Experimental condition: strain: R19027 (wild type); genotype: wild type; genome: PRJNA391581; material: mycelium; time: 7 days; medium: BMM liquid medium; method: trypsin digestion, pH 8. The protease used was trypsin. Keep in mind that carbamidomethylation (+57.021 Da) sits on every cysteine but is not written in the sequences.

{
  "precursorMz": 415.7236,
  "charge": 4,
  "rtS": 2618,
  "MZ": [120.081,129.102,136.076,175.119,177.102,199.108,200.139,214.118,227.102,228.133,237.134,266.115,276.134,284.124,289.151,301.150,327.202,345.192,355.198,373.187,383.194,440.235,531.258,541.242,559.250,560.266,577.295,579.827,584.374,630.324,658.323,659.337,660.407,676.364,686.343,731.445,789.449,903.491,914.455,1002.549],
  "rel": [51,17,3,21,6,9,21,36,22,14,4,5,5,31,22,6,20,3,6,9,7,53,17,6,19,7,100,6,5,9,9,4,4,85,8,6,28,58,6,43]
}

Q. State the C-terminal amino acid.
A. Arginine, i.e. R.

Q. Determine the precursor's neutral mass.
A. First m/z − 1.00728, then × 4: 1658.865 Da.

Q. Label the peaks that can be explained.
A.
* 120.081 = F immonium
* 175.119 = y1
* 199.108 = int PE-CO
* 200.139 = int NI-CO
* 214.118 = int VN
* 227.102 = int PE
* 228.133 = int NI
* 237.134 = int VH
* 266.115 = int PEG-H2O
* 276.134 = b3
* 284.124 = int PEG
* 289.151 = y5^2
* 327.202 = int VNI
* 345.192 = a4
* 373.187 = b4
* 383.194 = int PEGV
* 440.235 = y4
* 531.258 = a6
* 541.242 = b6-H2O
* 559.250 = b6
* 560.266 = y5-NH3
* 577.295 = y5
* 579.827 = y11^2
* 630.324 = b13-H2O^2
* 658.323 = b7
* 659.337 = y6-NH3
* 676.364 = y6
* 789.449 = y7
* 903.491 = y8
* 1002.549 = y9

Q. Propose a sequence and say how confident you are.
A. AGFPEGVVNIVHGAHR [99%]

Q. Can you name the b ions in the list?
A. b3, b4, b6 and b7.

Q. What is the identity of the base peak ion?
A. Ion: y5. m/z: 577.295. Corresponds to the last 5 residues (HGAHR), charge 1+.

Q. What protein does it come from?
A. methylmalonate-semialdehyde dehydrogenase (CoA acylating) (SMACR_04851, A0A8S8ZY10), residues 278 to 293.

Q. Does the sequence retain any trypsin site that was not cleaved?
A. No missed cleavages.